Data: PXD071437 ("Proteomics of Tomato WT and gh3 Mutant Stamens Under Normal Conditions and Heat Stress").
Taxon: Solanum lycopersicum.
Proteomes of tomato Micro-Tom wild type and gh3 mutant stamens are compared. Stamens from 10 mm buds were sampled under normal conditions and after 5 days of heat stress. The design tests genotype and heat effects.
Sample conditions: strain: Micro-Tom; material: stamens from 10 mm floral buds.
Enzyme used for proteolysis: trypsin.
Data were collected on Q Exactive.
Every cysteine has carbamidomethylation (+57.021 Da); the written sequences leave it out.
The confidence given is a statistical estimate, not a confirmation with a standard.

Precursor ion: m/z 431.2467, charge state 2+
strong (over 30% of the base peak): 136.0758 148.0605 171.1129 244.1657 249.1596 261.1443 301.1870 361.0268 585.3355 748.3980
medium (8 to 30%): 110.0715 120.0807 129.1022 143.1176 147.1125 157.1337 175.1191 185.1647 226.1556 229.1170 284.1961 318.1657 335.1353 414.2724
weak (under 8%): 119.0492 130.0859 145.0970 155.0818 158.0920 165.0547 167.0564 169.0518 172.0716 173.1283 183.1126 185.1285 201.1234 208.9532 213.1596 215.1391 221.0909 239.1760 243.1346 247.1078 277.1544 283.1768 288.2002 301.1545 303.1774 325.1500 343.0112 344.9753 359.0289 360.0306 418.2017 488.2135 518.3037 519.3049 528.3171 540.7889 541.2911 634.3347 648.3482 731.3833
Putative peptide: IYGNLGPK, low, 50% / LYGNLGPK, low, 50%
The I/L forms fit the peaks equally well.
Identified fragments (top candidate):
| m/z | ion |
|---|---|
| 129.1022 | y1-H2O |
| 130.0859 | y1-NH3 |
| 136.0758 | Y immonium |
| 143.1176 | internal LG-CO |
| 147.1125 | y1 |
| 155.0818 | internal GP |
| 171.1129 | internal LG |
| 172.0716 | internal GN |
| 221.0909 | internal YG |
| 226.1556 | y2-H2O |
| 244.1657 | y2 |
| 249.1596 | a2 |
| 277.1544 | b2 |
| 283.1768 | y3-H2O |
| 301.1870 | y3 |
| 335.1353 | internal YGN |
| 414.2724 | y4 |
| 528.3171 | y5 |
| 585.3355 | y6 |
| 748.3980 | y7 |